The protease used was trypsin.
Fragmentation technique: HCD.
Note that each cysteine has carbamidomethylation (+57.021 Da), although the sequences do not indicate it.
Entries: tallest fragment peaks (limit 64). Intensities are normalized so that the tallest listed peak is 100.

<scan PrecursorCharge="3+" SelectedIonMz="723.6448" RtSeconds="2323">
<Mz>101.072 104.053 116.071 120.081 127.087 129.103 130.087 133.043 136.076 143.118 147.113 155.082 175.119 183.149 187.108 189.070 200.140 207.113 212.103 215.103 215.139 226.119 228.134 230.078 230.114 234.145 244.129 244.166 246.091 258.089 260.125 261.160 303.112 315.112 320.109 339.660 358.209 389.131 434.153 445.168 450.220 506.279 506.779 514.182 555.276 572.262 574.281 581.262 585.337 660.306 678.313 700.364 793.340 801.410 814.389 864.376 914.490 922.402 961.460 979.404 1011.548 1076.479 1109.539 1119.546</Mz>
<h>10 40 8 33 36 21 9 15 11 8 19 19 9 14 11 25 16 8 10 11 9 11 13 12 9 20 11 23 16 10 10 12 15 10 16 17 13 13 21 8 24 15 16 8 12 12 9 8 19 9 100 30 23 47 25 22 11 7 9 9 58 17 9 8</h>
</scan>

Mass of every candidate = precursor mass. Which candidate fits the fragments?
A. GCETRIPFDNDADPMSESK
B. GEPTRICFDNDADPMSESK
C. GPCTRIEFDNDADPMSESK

GPCTRIEFDNDADPMSESK, listed as C. Tally of matched b and y ions: 12 for A, 12 for B and 15 for C.

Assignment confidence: 99%
Assignments:
imm M: 104.053
imm F: 120.081
a2: 127.087
y1-H2O: 129.103
y1-NH3: 130.087
imm C(cam): 133.043
y1: 147.113
b2: 155.082
internal-DN: 230.078
y2: 234.145
internal-PC: 258.089
b3: 315.112
y6(2+): 339.660
y4: 450.220
b5: 572.262
y5: 581.262
y6-H2O: 660.306
y6: 678.313
y7: 793.340
b7: 814.389
y8: 864.376
b8: 961.460
y9: 979.404
b9: 1076.479